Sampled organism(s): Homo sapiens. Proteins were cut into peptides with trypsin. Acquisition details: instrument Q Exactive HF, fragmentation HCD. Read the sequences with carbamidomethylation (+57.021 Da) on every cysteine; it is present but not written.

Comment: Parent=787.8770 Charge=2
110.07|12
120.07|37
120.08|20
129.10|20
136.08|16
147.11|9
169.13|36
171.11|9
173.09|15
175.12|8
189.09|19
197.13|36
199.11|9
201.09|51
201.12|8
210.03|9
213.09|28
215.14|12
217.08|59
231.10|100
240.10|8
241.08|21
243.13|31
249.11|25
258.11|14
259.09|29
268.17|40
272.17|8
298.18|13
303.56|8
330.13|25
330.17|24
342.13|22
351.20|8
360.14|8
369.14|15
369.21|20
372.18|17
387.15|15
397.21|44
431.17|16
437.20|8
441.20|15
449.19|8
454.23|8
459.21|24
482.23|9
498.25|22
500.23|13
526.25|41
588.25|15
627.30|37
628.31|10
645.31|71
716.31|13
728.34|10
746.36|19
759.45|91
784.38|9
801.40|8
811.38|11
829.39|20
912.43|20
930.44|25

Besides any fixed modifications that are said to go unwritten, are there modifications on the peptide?
No modification to report.

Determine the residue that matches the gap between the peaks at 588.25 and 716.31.
The difference is 128.06, which corresponds to glutamine (Q), residue mass 128.06.

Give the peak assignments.
120.07 y1, 189.09 a2, 217.08 b2, 231.10 y2-H2O, 249.11 y2, 268.17 internal-PVA, 298.18 internal-TPV, 330.13 internal-AEE, 330.17 b3, 360.14 y3-H2O, 369.14 internal-EEQ-H2O, 369.21 internal-TPVA, 372.18 internal-ELE, 387.15 internal-EEQ, 397.21 internal-PVAE, 441.20 b4-H2O, 449.19 y4, 459.21 b4, 500.23 internal-LEEQ, 526.25 internal-PVAEE, 588.25 b5, 627.30 y6-H2O, 645.31 y6, 716.31 b6, 728.34 y7-H2O, 746.36 y7, 801.40 a7, 811.38 b7-H2O, 829.39 b7, 912.43 b8-H2O, 930.44 b8

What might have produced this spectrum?
SELEEQLTPVAEET, probability 99%